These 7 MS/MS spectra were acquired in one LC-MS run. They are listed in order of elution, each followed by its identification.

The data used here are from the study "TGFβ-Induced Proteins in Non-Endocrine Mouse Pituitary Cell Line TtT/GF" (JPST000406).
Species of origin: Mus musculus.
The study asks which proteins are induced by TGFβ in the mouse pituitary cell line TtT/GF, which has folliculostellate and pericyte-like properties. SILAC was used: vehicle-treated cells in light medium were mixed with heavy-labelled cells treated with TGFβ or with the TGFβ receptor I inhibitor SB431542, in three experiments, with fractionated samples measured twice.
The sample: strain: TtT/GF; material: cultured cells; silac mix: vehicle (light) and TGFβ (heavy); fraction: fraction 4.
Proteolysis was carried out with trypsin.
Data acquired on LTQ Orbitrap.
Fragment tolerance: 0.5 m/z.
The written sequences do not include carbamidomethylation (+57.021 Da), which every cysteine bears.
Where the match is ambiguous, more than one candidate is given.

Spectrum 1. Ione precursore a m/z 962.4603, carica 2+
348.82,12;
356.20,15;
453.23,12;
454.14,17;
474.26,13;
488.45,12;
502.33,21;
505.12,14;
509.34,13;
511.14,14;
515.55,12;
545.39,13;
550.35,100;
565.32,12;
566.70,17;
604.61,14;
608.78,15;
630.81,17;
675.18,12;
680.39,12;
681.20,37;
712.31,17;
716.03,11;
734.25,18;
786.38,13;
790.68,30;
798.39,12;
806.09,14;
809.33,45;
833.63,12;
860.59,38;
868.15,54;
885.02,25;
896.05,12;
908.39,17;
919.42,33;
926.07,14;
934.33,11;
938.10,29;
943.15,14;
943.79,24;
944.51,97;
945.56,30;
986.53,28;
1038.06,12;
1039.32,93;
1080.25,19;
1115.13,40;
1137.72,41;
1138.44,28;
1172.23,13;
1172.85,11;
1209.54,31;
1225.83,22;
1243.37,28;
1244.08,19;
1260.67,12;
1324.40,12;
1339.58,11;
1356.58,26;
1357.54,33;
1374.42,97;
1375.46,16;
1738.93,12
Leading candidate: NAASQQDAVTEGAMPAATGK(+6.02)
Confidence: 99%
Next best: n/a
Peak annotations:
y5	453.23
y6	550.35
y7	681.20
y9	809.33
y10	938.10
y11	1039.32
y12	1138.44
y13	1209.54
y14	1324.40
y16 2+	790.68
b8	786.38
b9	885.02
b10	986.53
b11	1115.13
b12	1172.23
b13	1243.37
b14	1374.42
y8-H2O	734.25
b5-H2O	454.14
b9-NH3	868.15
b14 iso1	1375.46

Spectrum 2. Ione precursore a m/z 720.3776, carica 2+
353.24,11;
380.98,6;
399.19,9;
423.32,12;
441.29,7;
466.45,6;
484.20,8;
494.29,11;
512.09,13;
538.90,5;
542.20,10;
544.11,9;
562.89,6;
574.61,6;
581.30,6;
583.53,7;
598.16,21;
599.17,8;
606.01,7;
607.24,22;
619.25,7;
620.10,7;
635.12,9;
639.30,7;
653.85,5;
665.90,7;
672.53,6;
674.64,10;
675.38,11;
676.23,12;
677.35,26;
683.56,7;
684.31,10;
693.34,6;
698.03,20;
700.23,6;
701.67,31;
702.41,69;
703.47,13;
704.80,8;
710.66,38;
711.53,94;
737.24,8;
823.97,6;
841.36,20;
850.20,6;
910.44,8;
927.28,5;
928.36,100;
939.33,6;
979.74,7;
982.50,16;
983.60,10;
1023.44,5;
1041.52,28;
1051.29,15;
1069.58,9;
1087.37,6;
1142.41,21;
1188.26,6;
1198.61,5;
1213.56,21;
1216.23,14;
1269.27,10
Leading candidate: ILATLSENNMEAK(+6.02)
Confidence: 99%
Next best: n/a
Peak annotations:
y3	353.24
y4	484.20
y5	598.16
y7	841.36
y8	928.36
y9	1041.52
y10	1142.41
y11	1213.56
y11 2+	607.24
b4	399.19
b10	1087.37
y8-H2O	910.44
y9-H2O	1023.44
b5-H2O	494.29
b9-NH3	939.33
b10-H2O	1069.58
b11-H2O	1198.61
b5 or y9-H2O 2+	512.09
parent-H2O 2+	711.53
y5 iso1	599.17

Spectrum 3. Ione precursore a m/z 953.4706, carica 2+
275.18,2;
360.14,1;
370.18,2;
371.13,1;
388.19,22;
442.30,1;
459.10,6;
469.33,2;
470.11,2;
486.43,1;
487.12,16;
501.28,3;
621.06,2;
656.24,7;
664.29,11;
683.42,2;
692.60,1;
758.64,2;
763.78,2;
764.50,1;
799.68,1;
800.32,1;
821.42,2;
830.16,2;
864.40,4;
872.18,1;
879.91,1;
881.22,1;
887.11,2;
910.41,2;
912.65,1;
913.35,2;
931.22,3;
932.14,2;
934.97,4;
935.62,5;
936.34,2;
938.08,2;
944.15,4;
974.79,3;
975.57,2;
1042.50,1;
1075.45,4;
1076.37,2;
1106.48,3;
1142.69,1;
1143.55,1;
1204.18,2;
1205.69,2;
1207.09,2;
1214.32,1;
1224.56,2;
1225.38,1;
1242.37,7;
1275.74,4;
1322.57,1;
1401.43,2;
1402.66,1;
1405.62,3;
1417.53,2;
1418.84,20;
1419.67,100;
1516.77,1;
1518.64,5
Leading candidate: CNLVPTDEITVYYNAK(+6.02)
Confidence: 99%
Next best: n/a
Peak annotations:
y4	501.28
y5	664.29
y7	864.40
y9	1106.48
y12	1419.67
y13	1518.64
b3	388.19
b4	487.12
b11	1242.37
b12	1405.62
b11-H2O	1224.56
a4	459.10
b11-H2O iso1	1225.38

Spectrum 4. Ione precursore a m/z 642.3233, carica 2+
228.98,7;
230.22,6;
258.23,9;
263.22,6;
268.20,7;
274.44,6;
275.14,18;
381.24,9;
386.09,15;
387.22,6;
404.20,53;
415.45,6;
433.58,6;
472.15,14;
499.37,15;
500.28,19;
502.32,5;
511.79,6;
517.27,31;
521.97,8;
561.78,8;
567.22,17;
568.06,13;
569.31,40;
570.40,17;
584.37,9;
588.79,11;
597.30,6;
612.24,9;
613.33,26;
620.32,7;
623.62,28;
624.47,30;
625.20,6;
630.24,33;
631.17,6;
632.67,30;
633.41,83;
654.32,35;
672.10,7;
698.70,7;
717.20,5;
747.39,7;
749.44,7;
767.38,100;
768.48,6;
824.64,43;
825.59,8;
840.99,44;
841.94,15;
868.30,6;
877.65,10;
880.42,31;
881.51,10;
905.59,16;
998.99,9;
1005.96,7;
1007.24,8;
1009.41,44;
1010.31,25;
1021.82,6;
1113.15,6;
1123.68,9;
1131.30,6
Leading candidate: CNEIISWLDK(+6.02)
Confidence: 99%
Next best: n/a
Peak annotations:
y2	268.20
y3	381.24
y4	567.22
y5	654.32
y6	767.38
y7	880.42
y8	1009.41
y9	1123.68
b2	275.14
b3	404.20
b4	517.27
b5	630.24
b6	717.20
b9	1131.30
y6-H2O	749.44
b3-H2O	386.09
b4-NH3	500.28
b5-H2O	612.24
b5-NH3	613.33
parent-H2O 2+	633.41
b5 iso1	631.17
y6 iso1	768.48
y7 iso1	881.51
y8 iso1	1010.31

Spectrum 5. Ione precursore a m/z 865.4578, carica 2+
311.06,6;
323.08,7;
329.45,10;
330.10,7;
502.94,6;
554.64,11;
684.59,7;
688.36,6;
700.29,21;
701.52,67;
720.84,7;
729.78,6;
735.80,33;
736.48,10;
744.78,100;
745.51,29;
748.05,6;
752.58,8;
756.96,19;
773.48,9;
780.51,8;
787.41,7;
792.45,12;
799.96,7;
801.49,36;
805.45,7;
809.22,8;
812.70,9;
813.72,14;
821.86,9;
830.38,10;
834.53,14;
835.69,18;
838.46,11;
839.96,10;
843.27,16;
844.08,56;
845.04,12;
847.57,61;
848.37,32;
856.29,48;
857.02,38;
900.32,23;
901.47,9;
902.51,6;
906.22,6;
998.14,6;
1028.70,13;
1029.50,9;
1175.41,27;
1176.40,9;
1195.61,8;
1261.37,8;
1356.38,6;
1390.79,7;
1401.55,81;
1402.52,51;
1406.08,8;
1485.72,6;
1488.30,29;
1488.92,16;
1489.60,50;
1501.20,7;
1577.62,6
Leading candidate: LQSPEFQSLFTEGLK(+6.02)
Confidence: 99%
Next best: n/a
Peak annotations:
y3	323.08
y6	700.29
y10	1175.41
y12	1401.55
y12 2+	701.52
y13 2+	744.78
y14 2+	809.22
b7	830.38
b14	1577.62
y13-H2O 2+	735.80
y14-H2O 2+	799.96
b3-H2O	311.06
b11-NH3	1261.37
y8 or b8-NH3	900.32
parent-H2O 2+	856.29
y10 iso1	1176.40
y12 iso1	1402.52

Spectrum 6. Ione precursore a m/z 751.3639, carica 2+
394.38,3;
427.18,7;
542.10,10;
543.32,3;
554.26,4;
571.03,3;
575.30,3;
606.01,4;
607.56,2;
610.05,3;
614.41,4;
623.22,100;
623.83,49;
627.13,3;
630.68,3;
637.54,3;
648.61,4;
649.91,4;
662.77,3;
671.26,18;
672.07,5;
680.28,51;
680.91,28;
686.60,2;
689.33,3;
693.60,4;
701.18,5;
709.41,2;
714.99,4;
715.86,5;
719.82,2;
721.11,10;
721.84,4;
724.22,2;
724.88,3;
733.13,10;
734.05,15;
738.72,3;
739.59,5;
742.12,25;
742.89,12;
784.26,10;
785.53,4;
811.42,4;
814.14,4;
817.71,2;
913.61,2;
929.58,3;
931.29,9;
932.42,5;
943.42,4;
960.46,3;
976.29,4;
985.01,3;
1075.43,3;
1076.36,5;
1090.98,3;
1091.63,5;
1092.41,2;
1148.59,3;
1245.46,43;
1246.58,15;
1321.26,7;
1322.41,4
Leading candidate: AANPGCFLEDFVR(+6.02)
Confidence: 99%
Next best: n/a
Peak annotations:
y3	427.18
y4	542.10
y5	671.26
y6	784.26
y7	931.29
y10	1245.46
y10 2+	623.22
y11 2+	680.28
b6	571.03
b9	960.46
b10	1075.43
b7-NH3	701.18
b8-NH3	814.14
parent-H2O 2+	742.12
y5 iso1	672.07
y7 iso1	932.42
y10 iso1	1246.58

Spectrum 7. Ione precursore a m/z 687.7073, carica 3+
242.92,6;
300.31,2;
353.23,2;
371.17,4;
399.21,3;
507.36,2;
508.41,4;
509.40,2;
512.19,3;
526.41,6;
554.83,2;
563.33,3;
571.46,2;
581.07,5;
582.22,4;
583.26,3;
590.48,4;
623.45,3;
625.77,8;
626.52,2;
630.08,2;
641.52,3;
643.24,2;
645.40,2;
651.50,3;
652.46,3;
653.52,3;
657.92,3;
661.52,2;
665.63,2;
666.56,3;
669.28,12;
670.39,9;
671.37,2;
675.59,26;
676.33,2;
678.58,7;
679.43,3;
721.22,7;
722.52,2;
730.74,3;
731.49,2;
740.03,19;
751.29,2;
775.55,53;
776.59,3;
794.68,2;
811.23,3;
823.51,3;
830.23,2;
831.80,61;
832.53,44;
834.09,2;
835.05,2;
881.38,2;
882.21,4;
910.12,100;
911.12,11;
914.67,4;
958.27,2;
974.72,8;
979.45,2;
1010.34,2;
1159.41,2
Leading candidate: LEGVLAEVAQHYQDTLIR(+6.02)
Confidence: 99%
Next best: n/a
Peak annotations:
y4	508.41
y5	623.45
y9 2+	590.48
y10 2+	625.77
y11 2+	675.59
y12 2+	740.03
y13 2+	775.55
y14 2+	831.80
y16 2+	910.12
y17 2+	974.72
b4	399.21
b5	512.19
b10	1010.34
y4 iso1	509.40